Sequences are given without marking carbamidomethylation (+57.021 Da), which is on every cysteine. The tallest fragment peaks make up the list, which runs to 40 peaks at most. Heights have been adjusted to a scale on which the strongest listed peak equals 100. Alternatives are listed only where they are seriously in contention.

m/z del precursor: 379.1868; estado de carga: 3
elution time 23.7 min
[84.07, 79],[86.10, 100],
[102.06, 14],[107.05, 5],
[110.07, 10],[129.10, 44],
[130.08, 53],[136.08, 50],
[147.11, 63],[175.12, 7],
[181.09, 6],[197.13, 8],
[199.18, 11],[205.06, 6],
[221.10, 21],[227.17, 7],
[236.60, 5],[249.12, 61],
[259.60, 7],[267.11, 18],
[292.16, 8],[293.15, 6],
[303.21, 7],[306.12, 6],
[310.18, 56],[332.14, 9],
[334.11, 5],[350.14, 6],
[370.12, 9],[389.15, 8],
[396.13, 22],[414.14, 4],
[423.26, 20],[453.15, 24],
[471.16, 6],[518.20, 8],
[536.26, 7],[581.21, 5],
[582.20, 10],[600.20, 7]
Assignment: EHM(+15.99)GEILYK [almost certain]
Modifications: oxidation on M3
Calculated monoisotopic mass: 1134.5379 Da
Error: +0.5 ppm
Backbone bonds with an ion: 7 of 8
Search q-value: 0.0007
Protein's organism: Mus musculus
Order taken from the database: E1-H2
Peak assignments:
[84.07, 79] n/a,[86.10, 100] imm L/I,
[102.06, 14] a(1)+,[107.05, 5] n/a,
[110.07, 10] imm H,[129.10, 44] n/a,
[130.08, 53] n/a,[136.08, 50] imm Y,
[147.11, 63] y(1)+,[175.12, 7] n/a,
[181.09, 6] n/a,[197.13, 8] n/a,
[199.18, 11] int. IL-CO,[205.06, 6] int. M(+15.99)G,
[221.10, 21] n/a,[227.17, 7] int. IL,
[236.60, 5] n/a,[249.12, 61] n/a,
[259.60, 7] n/a,[267.11, 18] b(2)+,
[292.16, 8] y(2)-H2O+,[293.15, 6] y(2)-NH3+,
[303.21, 7] n/a,[306.12, 6] n/a,
[310.18, 56] y(2)+,[332.14, 9] n/a,
[334.11, 5] int. M(+15.99)GE,[350.14, 6] b(3)-CH4SO+,
[370.12, 9] n/a,[389.15, 8] n/a,
[396.13, 22] b(3)-H2O+,[414.14, 4] b(3)+,
[423.26, 20] y(3)+,[453.15, 24] b(4)-H2O+,
[471.16, 6] b(4)+,[518.20, 8] n/a,
[536.26, 7] n/a,[581.21, 5] n/a,
[582.20, 10] b(5)-H2O+,[600.20, 7] b(5)+

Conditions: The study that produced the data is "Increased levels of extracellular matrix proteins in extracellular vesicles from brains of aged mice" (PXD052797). Species: Mus musculus. Sample conditions: strain: C57BL/6J; material: brain extracellular vesicles. The proteins had been digested by trypsin. The spectra were recorded on Q Exactive HF.